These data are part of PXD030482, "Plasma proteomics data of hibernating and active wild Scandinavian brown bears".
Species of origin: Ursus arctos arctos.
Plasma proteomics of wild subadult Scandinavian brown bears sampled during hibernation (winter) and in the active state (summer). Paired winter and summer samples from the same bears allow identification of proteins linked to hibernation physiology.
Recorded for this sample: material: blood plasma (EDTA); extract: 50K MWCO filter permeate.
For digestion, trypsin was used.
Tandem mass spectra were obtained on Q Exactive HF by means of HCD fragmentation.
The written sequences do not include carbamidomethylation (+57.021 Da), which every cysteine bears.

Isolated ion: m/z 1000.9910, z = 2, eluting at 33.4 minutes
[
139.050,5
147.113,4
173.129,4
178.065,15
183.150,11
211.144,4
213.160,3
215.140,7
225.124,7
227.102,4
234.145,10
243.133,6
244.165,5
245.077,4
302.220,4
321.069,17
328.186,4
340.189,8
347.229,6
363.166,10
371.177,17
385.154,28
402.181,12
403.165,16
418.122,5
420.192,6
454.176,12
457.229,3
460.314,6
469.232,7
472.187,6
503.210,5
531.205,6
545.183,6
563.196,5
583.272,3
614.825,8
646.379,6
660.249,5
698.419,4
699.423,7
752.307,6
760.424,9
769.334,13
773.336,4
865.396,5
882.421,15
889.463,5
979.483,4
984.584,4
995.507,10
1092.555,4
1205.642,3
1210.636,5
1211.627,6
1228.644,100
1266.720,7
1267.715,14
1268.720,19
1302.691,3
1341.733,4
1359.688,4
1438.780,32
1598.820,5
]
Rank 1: ELCCPIPELENGEIISK (99%)
Theoretical neutral mass: 1999.9595 Da | Mass error: +4.0 ppm | Matched intensity: 63% | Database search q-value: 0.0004
Fragment assignments: 1228.644 is y11 | 1438.780 is y13 | 385.154 is b3-H2O | 371.177 is internal-CPI | 321.069 is internal-CC | 403.165 is b3 | 183.150 is internal-PI-CO | 234.145 is y2 | 760.424 is y7 | 340.189 is internal-IPE | 614.825 is y11^2+ | 225.124 is b2-H2O | 215.140 is a2 | 469.232 is internal-PELE | 531.205 is internal-LCCP | 243.133 is b2 | 646.379 is y6 | 347.229 is y3 | 545.183 is b4-H2O | 460.314 is y4 | 1211.627 is y11-NH3 | 889.463 is y8 | 563.196 is b4 | 1598.820 is y14 | 418.122 is internal-CCP | 660.249 is b5 | 1210.636 is y11-H2O | 227.102 is internal-PE | 773.336 is b6 | 147.113 is y1 | 1341.733 is y12 | 211.144 is internal-PI | 583.272 is internal-PELEN